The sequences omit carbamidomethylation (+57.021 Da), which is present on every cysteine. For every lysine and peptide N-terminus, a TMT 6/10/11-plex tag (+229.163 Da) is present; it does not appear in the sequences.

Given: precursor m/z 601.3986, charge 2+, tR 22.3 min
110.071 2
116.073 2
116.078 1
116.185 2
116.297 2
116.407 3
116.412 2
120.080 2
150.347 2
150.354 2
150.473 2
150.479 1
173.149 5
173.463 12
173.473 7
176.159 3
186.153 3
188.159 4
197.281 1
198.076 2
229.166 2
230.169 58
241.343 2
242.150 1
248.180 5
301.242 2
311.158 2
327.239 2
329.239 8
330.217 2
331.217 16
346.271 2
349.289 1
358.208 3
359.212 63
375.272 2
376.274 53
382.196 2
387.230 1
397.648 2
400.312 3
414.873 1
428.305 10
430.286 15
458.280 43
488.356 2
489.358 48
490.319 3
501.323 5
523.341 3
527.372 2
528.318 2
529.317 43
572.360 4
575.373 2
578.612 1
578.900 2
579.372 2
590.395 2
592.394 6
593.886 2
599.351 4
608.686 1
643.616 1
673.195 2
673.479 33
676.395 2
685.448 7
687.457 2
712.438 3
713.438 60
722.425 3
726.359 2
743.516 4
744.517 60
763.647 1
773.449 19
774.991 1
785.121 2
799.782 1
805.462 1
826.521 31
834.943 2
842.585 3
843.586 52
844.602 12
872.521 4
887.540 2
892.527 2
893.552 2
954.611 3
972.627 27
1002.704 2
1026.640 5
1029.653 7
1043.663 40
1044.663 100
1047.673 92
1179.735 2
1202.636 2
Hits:
#1 EVAAILK (fair)
Observed mass: 1200.783 Da
Fragment matches:
b1	359.212
b5	713.438
y5	744.517
tag ion	230.169
y1	376.274
y6	843.586
y2	489.358
b3	529.317
b2	458.280
y4	673.479
b6	826.521
a1	331.217
a2	430.286
a5	685.448
parent-H2O++	592.394
a3	501.323
int. VAA	242.150

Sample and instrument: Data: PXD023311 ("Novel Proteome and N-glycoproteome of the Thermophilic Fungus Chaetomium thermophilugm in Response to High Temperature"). Sample origin: Thermochaetoides thermophila. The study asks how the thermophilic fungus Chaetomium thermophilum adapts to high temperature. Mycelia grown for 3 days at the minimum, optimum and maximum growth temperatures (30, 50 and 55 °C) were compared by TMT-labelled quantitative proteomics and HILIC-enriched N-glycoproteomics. Experimental condition: strain: CGMCC 3.17990; material: mycelium; medium: CCM medium; time: 3 days growth; temperature: 30, 50 and 55 °C mixed in one TMT set; fraction: 10. The protease here was trypsin. The measurements used Q Exactive Plus as the mass spectrometer and HCD for fragmentation.